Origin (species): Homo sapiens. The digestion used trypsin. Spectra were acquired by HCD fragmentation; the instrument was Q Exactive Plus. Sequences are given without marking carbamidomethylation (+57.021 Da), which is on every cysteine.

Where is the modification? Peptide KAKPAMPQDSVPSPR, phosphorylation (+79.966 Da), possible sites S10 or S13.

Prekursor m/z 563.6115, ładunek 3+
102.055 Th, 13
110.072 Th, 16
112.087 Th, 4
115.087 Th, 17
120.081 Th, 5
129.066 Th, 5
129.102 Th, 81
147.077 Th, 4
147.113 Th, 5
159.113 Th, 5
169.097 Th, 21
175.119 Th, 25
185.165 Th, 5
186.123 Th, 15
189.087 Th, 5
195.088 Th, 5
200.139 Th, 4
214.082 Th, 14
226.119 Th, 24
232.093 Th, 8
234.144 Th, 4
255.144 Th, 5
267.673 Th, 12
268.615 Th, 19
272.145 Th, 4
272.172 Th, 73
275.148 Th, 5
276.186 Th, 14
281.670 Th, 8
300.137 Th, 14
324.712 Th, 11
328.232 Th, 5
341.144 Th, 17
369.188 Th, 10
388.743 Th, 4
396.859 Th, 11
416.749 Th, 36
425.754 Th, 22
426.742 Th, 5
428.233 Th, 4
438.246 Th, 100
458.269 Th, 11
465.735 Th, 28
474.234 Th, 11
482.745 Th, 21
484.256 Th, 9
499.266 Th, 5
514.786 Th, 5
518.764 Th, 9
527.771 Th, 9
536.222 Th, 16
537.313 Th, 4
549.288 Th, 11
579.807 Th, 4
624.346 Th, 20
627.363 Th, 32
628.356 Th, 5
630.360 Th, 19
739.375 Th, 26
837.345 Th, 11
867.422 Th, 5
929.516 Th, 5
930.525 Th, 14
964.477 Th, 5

Localized to S13: KAKPAMPQDSVPS[+79.9663]PR. Ion(s) y4++ at 268.615, b10++ at 527.771 and y4 at 536.222: match for S13, no match for S10.

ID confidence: secure
Assignments:
mz,ion
175.12,y1
272.17,y2
536.22,y4
268.62,y4++
837.35,y7
200.14,b2
328.23,b3
627.36,b6
426.74,b8++
484.26,b9++
527.77,b10++
255.14,y2-NH3
438.25,y4-H3PO4
537.31,y5-H3PO4
624.35,y6-H3PO4
739.38,y7-H3PO4
964.48,y9-H3PO4
482.75,y9-H3PO4++
518.76,b10-H2O++
169.10,internal PA
226.12,internal PQ
300.14,internal PAM
341.14,internal PQD
428.23,internal KPAM
112.09,imm(R-NH3)